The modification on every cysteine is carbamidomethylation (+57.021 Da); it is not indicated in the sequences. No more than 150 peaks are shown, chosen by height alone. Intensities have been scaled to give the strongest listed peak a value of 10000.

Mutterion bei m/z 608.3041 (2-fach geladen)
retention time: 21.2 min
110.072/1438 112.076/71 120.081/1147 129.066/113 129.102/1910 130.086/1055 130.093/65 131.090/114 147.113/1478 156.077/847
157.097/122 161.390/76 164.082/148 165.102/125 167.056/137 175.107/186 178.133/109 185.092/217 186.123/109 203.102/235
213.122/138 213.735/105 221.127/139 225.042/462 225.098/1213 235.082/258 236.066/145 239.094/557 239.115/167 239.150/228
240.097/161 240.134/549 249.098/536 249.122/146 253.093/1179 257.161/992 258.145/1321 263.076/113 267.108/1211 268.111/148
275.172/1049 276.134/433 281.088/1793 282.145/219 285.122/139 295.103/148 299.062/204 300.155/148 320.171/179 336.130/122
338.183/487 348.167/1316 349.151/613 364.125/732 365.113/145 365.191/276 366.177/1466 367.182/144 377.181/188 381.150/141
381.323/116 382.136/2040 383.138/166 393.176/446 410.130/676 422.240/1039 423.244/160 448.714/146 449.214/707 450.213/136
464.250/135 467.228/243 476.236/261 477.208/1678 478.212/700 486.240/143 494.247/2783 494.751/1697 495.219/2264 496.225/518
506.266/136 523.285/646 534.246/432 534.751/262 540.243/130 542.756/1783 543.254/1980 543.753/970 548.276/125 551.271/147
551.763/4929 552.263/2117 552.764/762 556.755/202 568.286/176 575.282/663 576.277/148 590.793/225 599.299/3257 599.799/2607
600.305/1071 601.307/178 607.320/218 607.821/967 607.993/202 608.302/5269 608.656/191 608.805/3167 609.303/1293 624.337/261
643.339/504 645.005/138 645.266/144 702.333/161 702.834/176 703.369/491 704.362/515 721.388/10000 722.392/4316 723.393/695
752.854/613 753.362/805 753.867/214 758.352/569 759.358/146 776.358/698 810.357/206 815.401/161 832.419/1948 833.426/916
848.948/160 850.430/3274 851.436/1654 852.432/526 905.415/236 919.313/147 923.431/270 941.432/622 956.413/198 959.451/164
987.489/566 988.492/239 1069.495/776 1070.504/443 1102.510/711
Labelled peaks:
147.113 y1 +K
275.172 y2 +Q
422.240 y3 +F
523.285 y4 +T
624.337 y5 +T
721.388 y6 +P
850.430 y7 +E
987.489 y8 +H
494.247 y8++
1102.510 y9 +N[Deamidated]
551.763 y9++
366.177 b3 +IN[Deamidated]H
495.219 b4 +E
941.432 b8
1069.495 b9 +Q
129.102 y1-H2O
130.086 y1-NH3
257.161 y2-H2O
258.145 y2-NH3
506.266 y4-NH3
704.362 y6-NH3
832.419 y7-H2O
542.756 y9-H2O++
543.254 y9-NH3++
348.167 b3-H2O
349.151 b3-NH3
477.208 b4-H2O
776.358 b7-H2O
923.431 b8-H2O
338.183 a3
467.228 a4
599.299 parent-H2O++
608.302 parent++
175.107 internal-TT-CO
185.092 internal-TT-H2O
203.102 internal-TT
221.127 internal-TF-CO
225.098 internal-N[Deamidated]H-CO
239.115 internal-HE-CO
249.098 internal-HE-H2O
249.122 internal-TF
253.093 internal-N[Deamidated]H
267.108 internal-HE
276.134 internal-FQ
282.145 internal-PTT-H2O
300.155 internal-PTT
364.125 internal-N[Deamidated]HE-H2O
377.181 internal-TFQ
382.136 internal-N[Deamidated]HE
575.282 internal-PTTFQ
110.072 imm. H
120.081 imm. F
131.090 y1-NH3 isotope
268.111 internal-HE isotope
367.182 b3 isotope
383.138 internal-N[Deamidated]HE isotope
423.244 y3 isotope
478.212 b4-H2O isotope
494.751 y8++ isotope
496.225 b4 isotope
543.753 y9-NH3++ isotope
552.263 y9++ isotope
552.764 y9++ 2nd isotope
599.799 parent-H2O++ isotope
600.305 parent-H2O++ 2nd isotope
608.805 parent++ isotope
609.303 parent++ 2nd isotope
722.392 y6 isotope
723.393 y6 2nd isotope
833.426 y7-H2O isotope
851.436 y7 isotope
852.432 y7 2nd isotope
988.492 y8 isotope
1070.504 b9 isotope
Likeliest peptide: IN[Deamidated]HEPTTFQK
ID confidence: high, 99%
Monoisotopic mass: 1214.5932 Da
Mass error: +0.4 ppm
Share of listed intensity explained: 83%
Protein: Lipase member H (LIPH, Q8WWY8)
Residues: 363-372
Taxon: Homo sapiens

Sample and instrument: Sample source (organism): Homo sapiens. The digesting enzyme was trypsin. Fragmentation was carried out by HCD.